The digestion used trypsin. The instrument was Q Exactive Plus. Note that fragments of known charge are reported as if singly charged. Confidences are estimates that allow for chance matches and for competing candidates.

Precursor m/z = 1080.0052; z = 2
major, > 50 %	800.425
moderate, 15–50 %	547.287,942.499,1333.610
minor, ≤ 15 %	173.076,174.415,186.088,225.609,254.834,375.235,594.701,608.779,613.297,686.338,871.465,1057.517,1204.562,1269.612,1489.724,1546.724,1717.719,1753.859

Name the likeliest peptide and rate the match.
GQVGGDVNVEM(+15.99)DAAPGVD(+57.02)LSR (90%)

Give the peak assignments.
| m/z | ion |
|---|---|
| 800.425 | y7 |
| 1333.610 | y12 |
| 547.287 | y4 |
| 942.499 | y9 |
| 871.465 | y8 |
| 186.088 | b2 |
| 1546.724 | y14 |
| 1204.562 | y11 |
| 1057.517 | y10 |
| 686.338 | y6-NH3 |
| 1269.612 | y12-CH4SO |
| 613.297 | b7 |
| 375.235 | y3 |

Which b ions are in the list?
b2 and b7.

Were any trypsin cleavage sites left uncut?
No missed cleavages.